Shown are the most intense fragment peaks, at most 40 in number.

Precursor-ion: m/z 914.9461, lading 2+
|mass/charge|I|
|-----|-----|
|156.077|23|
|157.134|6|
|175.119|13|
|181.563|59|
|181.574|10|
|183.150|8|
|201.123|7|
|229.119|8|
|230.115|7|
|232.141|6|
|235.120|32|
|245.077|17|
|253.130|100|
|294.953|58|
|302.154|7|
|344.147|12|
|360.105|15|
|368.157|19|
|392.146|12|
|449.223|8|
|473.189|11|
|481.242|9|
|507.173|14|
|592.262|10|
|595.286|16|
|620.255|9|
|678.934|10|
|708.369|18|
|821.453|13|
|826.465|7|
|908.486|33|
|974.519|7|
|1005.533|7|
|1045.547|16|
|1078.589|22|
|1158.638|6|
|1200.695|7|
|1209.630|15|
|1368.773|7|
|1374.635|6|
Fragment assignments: y1 +H at 156.077, y2 +P at 253.130, y3 +D at 368.157, y4 +I at 481.242, y5 +N at 595.286, y6 +L at 708.369, y7 +L at 821.453, y8 +S at 908.486, y9 +K(+42.01) at 1078.589, y10 +M at 1209.630, b2 +LD at 229.119, b3 +D at 344.147, b4 +E at 473.189, b5 +F at 620.255, y2-H2O at 235.120, a2 at 201.123, a5 at 592.262, internal-DE at 245.077, internal-MK(+42.01) at 302.154, internal-DDE at 360.105, internal-DEF at 392.146, internal-FMK(+42.01) at 449.223, internal-DDEF at 507.173
Ranked matches:
1. LDDEFMK(+42.01)SLLNIDPH (0.99)
Modified residues: acetylation on K7; Formula: C81H125N19O27S; Mass error: +3.5 ppm; Share of listed intensity explained: 64%; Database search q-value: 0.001; Peptide ends: one end was not made by the enzyme; Residues the ladder does not order: L1-D2

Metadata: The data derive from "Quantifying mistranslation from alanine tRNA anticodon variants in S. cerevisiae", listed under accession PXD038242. Taxon: Saccharomyces cerevisiae. The sample: material: cells; medium: medium lacking leucine and uracil. Cleaved with trypsin. The mass spectrometer used was Orbitrap Eclipse, with HCD as the fragmentation method.